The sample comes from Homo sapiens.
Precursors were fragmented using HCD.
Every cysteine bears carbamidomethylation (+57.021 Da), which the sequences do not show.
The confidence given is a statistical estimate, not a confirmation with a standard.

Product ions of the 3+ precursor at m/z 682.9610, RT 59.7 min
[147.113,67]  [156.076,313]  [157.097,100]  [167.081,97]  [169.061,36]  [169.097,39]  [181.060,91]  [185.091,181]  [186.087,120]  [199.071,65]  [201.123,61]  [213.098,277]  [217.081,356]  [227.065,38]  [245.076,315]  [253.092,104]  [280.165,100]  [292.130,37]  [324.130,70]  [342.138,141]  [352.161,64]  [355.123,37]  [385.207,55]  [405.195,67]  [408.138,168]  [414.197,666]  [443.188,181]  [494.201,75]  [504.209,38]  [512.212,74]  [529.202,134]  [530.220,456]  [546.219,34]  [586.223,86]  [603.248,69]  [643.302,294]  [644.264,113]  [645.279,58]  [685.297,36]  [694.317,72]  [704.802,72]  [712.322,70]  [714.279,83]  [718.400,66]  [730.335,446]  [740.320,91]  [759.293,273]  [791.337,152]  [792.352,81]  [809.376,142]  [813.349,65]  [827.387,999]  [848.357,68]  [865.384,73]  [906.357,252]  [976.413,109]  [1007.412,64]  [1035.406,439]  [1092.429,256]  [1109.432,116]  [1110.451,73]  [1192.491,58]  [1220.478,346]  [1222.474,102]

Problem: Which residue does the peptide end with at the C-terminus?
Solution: It is histidine (H).

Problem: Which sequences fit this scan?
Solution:
  DEYVHDFEGQPSLSTEGH (prob. 0.99)

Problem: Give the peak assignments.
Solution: 156.076 y1 +H | 213.098 y2 +G | 342.138 y3 +E | 443.188 y4 +T | 530.220 y5 +S | 643.302 y6 +L | 730.335 y7 +S | 827.387 y8 +P | 414.197 y8(2+) | 245.076 b2 +DE | 408.138 b3 +Y | 644.264 b5 +VH | 759.293 b6 +D | 906.357 b7 +F | 1035.406 b8 +E | 1092.429 b9 +G | 1220.478 b10 +Q | 324.130 y3-18 | 512.212 y5-18 | 712.322 y7-18 | 809.376 y8-18 | 405.195 y8-18(2+) | 227.065 b2-18 | 217.081 a2 | 1007.412 a8 | 1192.491 a10 | 157.097 int. PS-28 | 167.081 int. PS-18 | 185.091 int. PS | 186.087 int. GQ | 201.123 int. SL | 253.092 int. HD | 352.161 int. VHD | 385.207 int. PSLS | 529.202 int. HDFE

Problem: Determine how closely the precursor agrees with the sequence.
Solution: With a calculated m/z of 682.9607, the error comes to +0.4 ppm.

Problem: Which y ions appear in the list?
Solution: y1, y2, y3, y4, y5, y6, y7 and y8.

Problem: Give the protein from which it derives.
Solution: Mothers against decapentaplegic homolog 4 (SMAD4, Q13485), residues 160 to 177.

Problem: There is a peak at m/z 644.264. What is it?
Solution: The peak at m/z 644.264 belongs to b5, i.e. the first 5 residues (DEYVH), charge 1+.